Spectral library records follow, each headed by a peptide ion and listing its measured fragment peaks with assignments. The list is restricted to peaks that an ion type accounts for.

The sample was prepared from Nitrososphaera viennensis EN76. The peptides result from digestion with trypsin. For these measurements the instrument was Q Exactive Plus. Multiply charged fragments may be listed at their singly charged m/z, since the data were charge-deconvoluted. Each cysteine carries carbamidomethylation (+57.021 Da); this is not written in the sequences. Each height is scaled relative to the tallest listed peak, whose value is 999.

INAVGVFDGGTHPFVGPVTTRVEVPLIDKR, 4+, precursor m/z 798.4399
m/z: 228.134 Int.: 355 b2
m/z: 254.150 Int.: 24 internal VGP
m/z: 281.161 Int.: 15 b3-H2O
m/z: 282.143 Int.: 18 b3-NH3
m/z: 285.156 Int.: 38 internal NAV
m/z: 299.171 Int.: 420 b3
m/z: 303.214 Int.: 460 y2
m/z: 342.175 Int.: 28 internal NAVG
m/z: 353.218 Int.: 119 internal VGPV
m/z: 370.245 Int.: 43 a4
m/z: 381.212 Int.: 10 b4-NH3
m/z: 398.239 Int.: 32 b4
m/z: 438.232 Int.: 17 b5-NH3
m/z: 455.257 Int.: 19 b5
m/z: 509.310 Int.: 10 y13+++
m/z: 741.460 Int.: 13 y6
m/z: 963.565 Int.: 20 y17++
m/z: 1026.568 Int.: 16 y29+++
m/z: 1622.956 Int.: 11 y14
m/z: 1679.986 Int.: 94 y15
m/z: 1779.047 Int.: 26 y16
m/z: 2023.172 Int.: 608 y18
m/z: 2160.226 Int.: 108 y19
m/z: 2222.195 Int.: 16 b22
m/z: 2375.321 Int.: 253 y22
m/z: 2490.345 Int.: 98 y23
m/z: 2619.395 Int.: 49 y24-H2O
m/z: 2637.415 Int.: 404 y24
m/z: 2736.482 Int.: 133 y25
m/z: 2793.507 Int.: 999 y26
m/z: 2892.580 Int.: 301 y27
m/z: 2963.616 Int.: 301 y28
m/z: 3077.639 Int.: 73 y29
Probability correct: 99%

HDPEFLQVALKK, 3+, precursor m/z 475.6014
m/z: 101.071 Int.: 219 Imm-Q
m/z: 110.072 Int.: 442 Imm-H
m/z: 120.081 Int.: 999 Imm-F
m/z: 129.102 Int.: 866 y1-H2O
m/z: 253.093 Int.: 572 b2
m/z: 275.206 Int.: 142 y2
m/z: 459.329 Int.: 217 y4
m/z: 479.187 Int.: 410 b4
m/z: 558.392 Int.: 225 y5
m/z: 626.254 Int.: 965 b5
m/z: 669.430 Int.: 200 y6-NH3
m/z: 686.453 Int.: 84 y6
m/z: 739.337 Int.: 216 b6
Probability correct: 99%

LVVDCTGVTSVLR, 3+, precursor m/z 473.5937
m/z: 175.119 Int.: 67 y1
m/z: 185.165 Int.: 464 a2
m/z: 213.160 Int.: 202 b2
m/z: 271.177 Int.: 62 y2-NH3
m/z: 276.067 Int.: 33 internal DC
m/z: 387.270 Int.: 92 y3
m/z: 575.350 Int.: 999 y5
m/z: 674.418 Int.: 89 y6
m/z: 731.440 Int.: 46 y7
Probability correct: 99%